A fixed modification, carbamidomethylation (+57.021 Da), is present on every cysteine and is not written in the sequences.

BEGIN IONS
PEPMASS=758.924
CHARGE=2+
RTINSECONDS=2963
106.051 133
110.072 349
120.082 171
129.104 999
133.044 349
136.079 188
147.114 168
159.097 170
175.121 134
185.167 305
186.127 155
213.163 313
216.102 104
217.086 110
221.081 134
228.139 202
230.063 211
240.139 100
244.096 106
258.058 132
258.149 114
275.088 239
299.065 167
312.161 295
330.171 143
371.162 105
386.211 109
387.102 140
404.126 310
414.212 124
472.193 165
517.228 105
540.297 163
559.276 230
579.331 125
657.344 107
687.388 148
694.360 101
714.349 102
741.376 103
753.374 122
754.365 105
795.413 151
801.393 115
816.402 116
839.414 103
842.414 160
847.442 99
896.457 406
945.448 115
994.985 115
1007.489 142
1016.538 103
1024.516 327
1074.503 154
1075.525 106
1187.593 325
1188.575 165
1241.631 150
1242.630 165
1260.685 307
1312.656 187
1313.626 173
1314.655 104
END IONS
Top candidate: AGKPFELSPLVCAK, 0.65
Precursor neutral mass: 1515.833 Da
Fragment assignments:
- y(1)+, 147.114
- y(6)+, 687.388
- y(9)+, 1016.538
- y(11)+, 1260.685
- y(1)-H2O+, 129.104
- b(3)-NH3+, 240.139
- immonium F, 120.082
- immonium C(cam), 133.044

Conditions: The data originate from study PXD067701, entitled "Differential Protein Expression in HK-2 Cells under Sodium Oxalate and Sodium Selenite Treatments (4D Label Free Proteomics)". This sample is of Homo sapiens origin. The sample: strain: HK-2; material: cells; treatment: sodium oxalate. Digestion enzyme: trypsin. Instrument: Q Exactive, HCD.